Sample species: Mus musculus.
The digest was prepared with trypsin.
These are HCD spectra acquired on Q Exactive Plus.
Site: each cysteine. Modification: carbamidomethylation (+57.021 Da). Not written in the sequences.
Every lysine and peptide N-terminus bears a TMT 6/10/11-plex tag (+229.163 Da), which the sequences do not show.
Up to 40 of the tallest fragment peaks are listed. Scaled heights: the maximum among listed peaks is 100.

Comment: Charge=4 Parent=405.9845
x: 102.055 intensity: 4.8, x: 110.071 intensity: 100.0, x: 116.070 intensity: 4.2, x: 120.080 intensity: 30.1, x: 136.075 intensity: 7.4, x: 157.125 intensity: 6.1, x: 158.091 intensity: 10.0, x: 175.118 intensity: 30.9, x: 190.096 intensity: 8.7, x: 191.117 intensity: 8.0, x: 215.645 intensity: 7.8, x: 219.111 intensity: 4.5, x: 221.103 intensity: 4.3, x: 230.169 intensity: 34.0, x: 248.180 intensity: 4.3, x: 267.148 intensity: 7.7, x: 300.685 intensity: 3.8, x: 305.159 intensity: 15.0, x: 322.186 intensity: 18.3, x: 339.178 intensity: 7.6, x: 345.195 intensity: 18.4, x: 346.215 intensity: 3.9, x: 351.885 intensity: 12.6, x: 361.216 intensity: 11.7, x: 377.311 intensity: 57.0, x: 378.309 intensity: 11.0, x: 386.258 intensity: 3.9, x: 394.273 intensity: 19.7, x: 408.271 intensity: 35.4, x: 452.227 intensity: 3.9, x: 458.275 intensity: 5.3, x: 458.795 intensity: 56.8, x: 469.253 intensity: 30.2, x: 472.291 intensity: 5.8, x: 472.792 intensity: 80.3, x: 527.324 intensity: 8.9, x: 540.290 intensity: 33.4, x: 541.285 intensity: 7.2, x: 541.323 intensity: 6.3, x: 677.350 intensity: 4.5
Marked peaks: {"y1": 175.118, "y2": 322.186, "y3": 469.253, "y4": 540.290, "y5": 677.350, "y5^2+": 339.178, "b1": 345.195, "b2": 458.275, "b3^2+": 408.271, "b4^2+": 472.792, "b5^2+": 541.323, "b5^3+": 361.216, "y1-NH3": 158.091, "y2-NH3": 305.159, "y3-NH3": 452.227, "internal AF-CO": 191.117, "internal AF": 219.111, "imm. E": 102.055, "imm. H": 110.071, "imm. F": 120.080, "whole tag": 230.169}
Leading candidate: DIKEHAFFR
How sure: 0.99
Could also be: n/a
PTMs: only the fixed ones; Chemical formula: C70[13C]8H119N17[15N]2O18; Calculated monoisotopic mass: 1619.9190 Da; Explained intensity: 67%; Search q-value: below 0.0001; Protein match: Protein kinase C beta type (Prkcb, P68404); Protein positions: 593-601; Observed mass: 1619.909 Da; Residues the ladder does not order: none